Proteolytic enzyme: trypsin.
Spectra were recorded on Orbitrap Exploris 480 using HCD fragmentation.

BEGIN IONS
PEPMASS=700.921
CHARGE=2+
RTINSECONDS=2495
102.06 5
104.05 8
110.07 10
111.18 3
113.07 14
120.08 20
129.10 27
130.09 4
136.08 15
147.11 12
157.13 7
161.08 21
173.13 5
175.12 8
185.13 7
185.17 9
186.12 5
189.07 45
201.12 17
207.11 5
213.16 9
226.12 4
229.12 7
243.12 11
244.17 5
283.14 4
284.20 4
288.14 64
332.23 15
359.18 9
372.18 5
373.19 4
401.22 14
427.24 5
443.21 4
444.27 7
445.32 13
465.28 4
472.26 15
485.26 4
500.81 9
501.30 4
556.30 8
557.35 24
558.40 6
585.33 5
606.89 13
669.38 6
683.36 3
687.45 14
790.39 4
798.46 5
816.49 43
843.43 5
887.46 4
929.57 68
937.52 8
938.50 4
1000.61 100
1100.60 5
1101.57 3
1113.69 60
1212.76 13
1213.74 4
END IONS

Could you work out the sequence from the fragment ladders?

A neutral mass of 1399.827 Da follows from the precursor at m/z 700.921 with charge 2+.

y series, read from the C-terminus, starting from water plus a proton (19.018):
y1 147.11: +128.09 = K
y3 332.23: +185.12 = possibly G + K
y4 445.32: +113.09 = L/I
y5 558.40: +113.08 = L/I
y6 687.45: +129.05 = E
y7 816.49: +129.04 = E
y8 929.57: +113.08 = L/I
y9 1000.61: +71.04 = A
y10 1113.69: +113.08 = L/I
y11 1212.76: +99.07 = V
From: last y ion; to: whole peptide (MH+); difference: 188.07 = possibly G + M, or S + T

b ladder, starting at 1.007 for a proton, read from the N-terminus:
b2 189.07: +188.06 = possibly G + M, or S + T
b3 288.14: +99.07 = V
b4 401.22: +113.08 = L/I
b5 472.26: +71.04 = A
b? 843.43: +371.17 = a gap that this step does not resolve

Sequence with mass gaps: [188.06 Da]VLALEELL[185.12 Da]K. L is written for L/I.

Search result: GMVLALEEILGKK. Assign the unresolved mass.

188.06: GM, 188.062 by calculation
185.12: GK, 185.116 by calculation
Calculated mass 1399.811 Da; observed 1399.827 Da.

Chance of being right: 99%
Fragment assignments:
imm E 102.06
imm M 104.05
y1-H2O 129.10
y1-NH3 130.09
y1 147.11
internal LA-CO 157.13
a2 161.08
internal LA 185.13
internal VL-CO 185.17
internal GK 186.12
b2 189.07
internal VL 213.16
internal VLA 284.20
b3 288.14
y3 332.23
internal LEE 372.18
b4 401.22
internal ALEE 443.21
a5 444.27
y4 445.32
y8++ 465.28
b5 472.26
internal LEEI 485.26
y9++ 500.81
y10++ 557.35
y5 558.40
y11++ 606.89
y6 687.45
y7 816.49
b8 843.43
y8 929.57
b9-H2O 938.50
y9 1000.61
y10 1113.69
y11 1212.76